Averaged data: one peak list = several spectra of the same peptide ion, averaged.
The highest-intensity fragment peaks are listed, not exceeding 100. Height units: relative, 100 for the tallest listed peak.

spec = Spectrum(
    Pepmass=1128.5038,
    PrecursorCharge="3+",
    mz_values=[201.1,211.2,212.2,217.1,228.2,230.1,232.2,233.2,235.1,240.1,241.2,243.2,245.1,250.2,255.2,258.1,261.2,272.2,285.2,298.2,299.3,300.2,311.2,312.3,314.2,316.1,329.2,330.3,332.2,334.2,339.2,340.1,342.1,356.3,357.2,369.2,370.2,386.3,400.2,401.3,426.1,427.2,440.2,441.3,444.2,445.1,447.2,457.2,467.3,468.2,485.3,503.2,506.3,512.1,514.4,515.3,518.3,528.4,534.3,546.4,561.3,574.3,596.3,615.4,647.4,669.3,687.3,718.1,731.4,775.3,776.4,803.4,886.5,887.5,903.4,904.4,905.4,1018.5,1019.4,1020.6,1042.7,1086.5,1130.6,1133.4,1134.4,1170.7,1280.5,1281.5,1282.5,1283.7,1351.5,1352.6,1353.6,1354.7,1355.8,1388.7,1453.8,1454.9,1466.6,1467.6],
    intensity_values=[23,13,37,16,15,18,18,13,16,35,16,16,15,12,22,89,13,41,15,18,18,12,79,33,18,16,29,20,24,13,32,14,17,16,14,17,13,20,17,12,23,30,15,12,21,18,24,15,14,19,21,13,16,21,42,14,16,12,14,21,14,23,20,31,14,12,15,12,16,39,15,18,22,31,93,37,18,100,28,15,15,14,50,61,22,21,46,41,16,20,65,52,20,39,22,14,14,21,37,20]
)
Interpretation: EAGVQEADFLAN(+0.98)VDKLSEDAFDDQC(+57.02)TGANPR
Confidence: high
Alternative assignments: nothing close
Modified residues: deamidation on N12 and carbamidomethylation on C25
Theoretical neutral mass: 3382.4896 Da
Cleavages seen: 15 of 30
Residues whose order the peaks leave open: E1-A2, V4-Q5, E6-E18, P30-R31
Fragment assignments: 201.1 -> b2 | 230.1 -> a3 | 240.1 -> b3-H2O | 255.2 -> y2-NH3 | 258.1 -> b3 | 272.2 -> y2 | 339.2 -> b4-H2O | 369.2 -> y3-NH3 | 386.3 -> y3 | 440.2 -> y4-NH3 | 457.2 -> y4 | 468.2 -> b5-NH3 | 485.3 -> b5 | 514.4 -> y5 | 515.3 -> y5 M+1 | 596.3 -> b6-H2O | 615.4 -> y6 | 775.3 -> y7 | 776.4 -> y7 M+1 | 903.4 -> y8 | 904.4 -> y8 M+1 | 1018.5 -> y9 | 1019.4 -> y9 M+1 | 1133.4 -> y10 | 1134.4 -> y10 M+1 | 1280.5 -> y11 | 1281.5 -> y11 M+1 | 1351.5 -> y12 | 1352.6 -> y12 M+1 | 1466.6 -> y13 | 1467.6 -> y13 M+1

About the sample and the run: The specimen is from Escherichia coli. Tandem mass spectra were obtained by HCD. Fragment m/z values are accurate only to about 0.5.